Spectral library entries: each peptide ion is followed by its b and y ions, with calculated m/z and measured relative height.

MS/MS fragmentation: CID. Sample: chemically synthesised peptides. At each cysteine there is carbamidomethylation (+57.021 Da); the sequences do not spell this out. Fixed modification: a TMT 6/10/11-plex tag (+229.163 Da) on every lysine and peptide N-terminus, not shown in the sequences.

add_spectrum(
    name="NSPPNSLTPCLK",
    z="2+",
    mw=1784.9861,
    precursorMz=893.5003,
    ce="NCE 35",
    peaks=[(376.28,18,"y1"),(431.25,31,"b2"),(480.79,1,"y6^2"),(489.36,8,"y2"),(528.30,9,"b3"),(625.35,2,"b4"),(629.85,3,"y9^2"),(649.39,6,"y3"),(678.38,64,"y10^2"),(739.39,6,"b5"),(746.44,100,"y4"),(826.43,14,"b6"),(847.49,39,"y5"),(939.51,20,"b7"),(960.57,7,"y6"),(1040.56,43,"b8"),(1047.61,18,"y7"),(1161.65,6,"y8"),(1258.70,17,"y9"),(1297.64,4,"b10"),(1355.76,52,"y10"),(1410.72,8,"b11"),(1442.79,2,"y11")]
)

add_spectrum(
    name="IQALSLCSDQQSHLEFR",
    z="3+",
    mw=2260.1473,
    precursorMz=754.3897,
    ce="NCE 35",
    peaks=[(322.19,48,"y2"),(343.25,21,"b1"),(351.19,6,"y5^2"),(394.71,3,"y6^2"),(451.23,29,"y3"),(458.74,4,"y7^2"),(471.31,14,"b2"),(522.76,9,"y8^2"),(542.35,22,"b3"),(564.31,34,"y4"),(580.28,8,"y9^2"),(623.79,18,"y10^2"),(655.43,36,"b4"),(701.37,33,"y5"),(703.81,15,"y11^2"),(742.47,53,"b5"),(760.35,3,"y12^2"),(788.40,51,"y6"),(803.87,7,"y13^2"),(849.43,33,"b13^2"),(855.55,27,"b6"),(860.41,5,"y14^2"),(895.93,7,"y15^2"),(905.97,18,"b14^2"),(916.46,21,"y7"),(959.96,9,"y16^2"),(970.49,100,"b15^2"),(1015.58,21,"b7"),(1044.03,19,"b16^2"),(1044.52,34,"y8"),(1102.61,6,"b8"),(1159.55,8,"y9"),(1217.64,26,"b9"),(1246.58,17,"y10"),(1345.70,6,"b10"),(1406.61,6,"y11"),(1473.76,3,"b11"),(1519.70,1,"y12"),(1560.79,3,"b12"),(1606.73,1,"y13")]
)

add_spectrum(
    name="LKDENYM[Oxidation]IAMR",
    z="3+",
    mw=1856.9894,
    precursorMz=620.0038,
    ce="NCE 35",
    peaks=[(175.12,1,"y1"),(343.25,3,"b1"),(350.76,8,"b2^2"),(377.20,2,"y3"),(408.27,100,"b3^2"),(472.79,14,"b4^2"),(490.28,4,"y4"),(529.82,14,"b5^2"),(579.75,7,"y9^2"),(611.35,9,"b6^2"),(637.32,2,"y5"),(684.87,17,"b7^2"),(741.41,7,"b8^2"),(758.38,6,"y10^2"),(776.93,20,"b9^2"),(800.38,2,"y6"),(815.54,7,"b3"),(842.45,15,"b10^2"),(914.42,3,"y7"),(1043.46,12,"y8"),(1158.49,1,"y9")]
)

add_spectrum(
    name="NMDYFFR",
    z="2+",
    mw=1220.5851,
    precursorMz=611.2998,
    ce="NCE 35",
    peaks=[(175.12,1,"y1"),(322.19,1,"y2"),(344.21,4,"b1"),(469.26,1,"y3"),(475.25,4,"b2"),(590.28,100,"b3"),(632.32,99,"y4"),(747.35,8,"y5"),(753.34,14,"b4"),(878.39,5,"y6"),(900.41,24,"b5"),(1047.48,12,"b6")]
)

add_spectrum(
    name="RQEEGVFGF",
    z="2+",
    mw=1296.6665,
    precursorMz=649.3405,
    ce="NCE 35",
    peaks=[(223.11,7,"y2"),(370.18,14,"y3"),(386.27,27,"b1"),(415.22,28,"b5^2"),(464.76,62,"b6^2"),(469.24,1,"y4"),(514.33,8,"b2"),(526.27,2,"y5"),(538.29,100,"b7^2"),(566.80,62,"b8^2"),(643.37,11,"b3"),(772.42,12,"b4"),(829.44,8,"b5"),(912.41,13,"y8"),(928.50,39,"b6"),(1075.57,7,"b7"),(1132.59,4,"b8")]
)